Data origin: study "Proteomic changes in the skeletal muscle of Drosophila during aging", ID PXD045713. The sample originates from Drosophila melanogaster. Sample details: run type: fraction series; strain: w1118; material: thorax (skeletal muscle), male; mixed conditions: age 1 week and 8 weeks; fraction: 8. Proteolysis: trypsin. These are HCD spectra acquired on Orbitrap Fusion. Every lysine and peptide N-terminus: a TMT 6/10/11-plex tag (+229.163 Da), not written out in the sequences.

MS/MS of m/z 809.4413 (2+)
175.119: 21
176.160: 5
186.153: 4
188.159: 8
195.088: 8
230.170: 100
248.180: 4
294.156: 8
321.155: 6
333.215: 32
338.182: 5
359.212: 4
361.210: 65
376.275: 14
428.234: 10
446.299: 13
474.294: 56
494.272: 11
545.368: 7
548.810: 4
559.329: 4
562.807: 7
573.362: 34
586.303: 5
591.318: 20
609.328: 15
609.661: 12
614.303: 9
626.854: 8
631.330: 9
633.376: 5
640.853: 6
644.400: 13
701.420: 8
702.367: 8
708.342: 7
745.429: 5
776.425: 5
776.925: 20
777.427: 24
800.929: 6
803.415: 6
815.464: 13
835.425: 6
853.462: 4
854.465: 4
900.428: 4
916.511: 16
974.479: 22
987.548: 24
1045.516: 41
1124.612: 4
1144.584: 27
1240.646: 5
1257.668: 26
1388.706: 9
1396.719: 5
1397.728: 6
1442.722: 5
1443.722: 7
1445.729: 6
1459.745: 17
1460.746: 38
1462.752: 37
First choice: MLVAGNTAHGVYR
ID confidence: confident, 99%
Runners-up: none close
PTMs: only the fixed ones | Elemental formula: C68[13C]4H117N20[15N]O19S | Theoretical neutral mass: 1616.8660 Da | Mass error: +1.3 ppm | Backbone bonds with an ion: 12 of 12 | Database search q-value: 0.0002
Fragment ions:
175.12 y1
195.09 int HG
230.17 cleaved tag
294.16 int HGV
321.16 y2-NH3
333.22 a1
338.18 y2
361.21 b1
446.30 a2
474.29 b2
494.27 y4
545.37 a3
562.81 b9(2+)
573.36 b3
591.32 b10(2+)
614.30 y5-NH3
631.33 y5
640.85 b11(2+)
644.40 b4
701.42 b5
702.37 y6
800.93 prec-NH3(2+)
803.42 y7
815.46 b6
900.43 y8-NH3
916.51 b7
974.48 y9
987.55 b8
1045.52 y10
1124.61 b9
1144.58 y11
1240.65 y12-NH3
1257.67 y12